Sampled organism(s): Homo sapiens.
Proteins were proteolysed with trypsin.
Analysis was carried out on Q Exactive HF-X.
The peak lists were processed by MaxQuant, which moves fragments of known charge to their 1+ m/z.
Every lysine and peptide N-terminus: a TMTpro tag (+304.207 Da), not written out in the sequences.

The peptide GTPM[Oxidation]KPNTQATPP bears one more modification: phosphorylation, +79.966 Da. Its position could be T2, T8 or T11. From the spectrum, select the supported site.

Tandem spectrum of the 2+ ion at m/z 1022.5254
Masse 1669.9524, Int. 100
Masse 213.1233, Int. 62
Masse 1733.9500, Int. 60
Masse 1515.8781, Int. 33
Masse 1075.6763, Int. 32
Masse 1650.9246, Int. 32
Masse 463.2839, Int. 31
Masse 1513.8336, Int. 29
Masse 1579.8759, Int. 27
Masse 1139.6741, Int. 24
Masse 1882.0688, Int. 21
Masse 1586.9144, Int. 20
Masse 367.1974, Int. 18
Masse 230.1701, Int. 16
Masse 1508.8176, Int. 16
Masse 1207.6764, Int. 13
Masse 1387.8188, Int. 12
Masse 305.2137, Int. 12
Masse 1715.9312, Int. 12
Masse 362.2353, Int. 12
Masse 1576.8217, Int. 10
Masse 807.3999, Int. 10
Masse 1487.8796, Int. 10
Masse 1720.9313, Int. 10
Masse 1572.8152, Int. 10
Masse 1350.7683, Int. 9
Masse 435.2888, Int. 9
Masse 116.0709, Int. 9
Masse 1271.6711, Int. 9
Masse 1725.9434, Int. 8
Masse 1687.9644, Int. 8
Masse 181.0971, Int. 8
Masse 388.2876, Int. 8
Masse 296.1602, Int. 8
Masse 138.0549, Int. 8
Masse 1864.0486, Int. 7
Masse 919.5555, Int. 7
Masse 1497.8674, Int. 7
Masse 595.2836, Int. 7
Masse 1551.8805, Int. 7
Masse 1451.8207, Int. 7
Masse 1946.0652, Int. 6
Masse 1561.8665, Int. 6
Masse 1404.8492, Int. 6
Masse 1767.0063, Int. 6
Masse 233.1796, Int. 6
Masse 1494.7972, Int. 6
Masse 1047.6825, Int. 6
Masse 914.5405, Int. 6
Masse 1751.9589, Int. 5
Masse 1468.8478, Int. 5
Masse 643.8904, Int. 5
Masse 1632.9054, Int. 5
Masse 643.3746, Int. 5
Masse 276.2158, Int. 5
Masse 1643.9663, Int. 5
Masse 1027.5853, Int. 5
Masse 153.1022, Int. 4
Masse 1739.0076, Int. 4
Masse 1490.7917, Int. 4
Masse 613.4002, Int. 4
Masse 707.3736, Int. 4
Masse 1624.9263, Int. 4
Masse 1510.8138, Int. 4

T11 fits b8 at 1451.8207, b9 at 1579.8759 and b10 at 1650.9246; the alternative, T8, fails to. With the modification on T11 there is a fit to b2 at 463.2839, b9 at 1579.8759 and b10 at 1650.9246; with it on T2 there is not. Site = T11; peptide = GTPM[Oxidation]KPNTQAT[Phospho]PP.

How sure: 0.99
Peak annotations: 116.0709 is y1 | 213.1233 is y2 | 296.1602 is y3-98 | 305.2137 is tag ion | 362.2353 is b1 | 367.1974 is y4-98 | 435.2888 is a2 | 463.2839 is b2 | 643.3746 is b4-64 | 707.3736 is b4 | 807.3999 is y8-98 | 1075.6763 is b5-64 | 1139.6741 is b5 | 1350.7683 is b7 | 1387.8188 is b8-64 | 1451.8207 is b8 | 1515.8781 is b9-64 | 1551.8805 is a9 | 1561.8665 is b9-18 | 1579.8759 is b9 | 1586.9144 is b10-64 | 1632.9054 is b10-18 | 1650.9246 is b10 | 1733.9500 is b11-98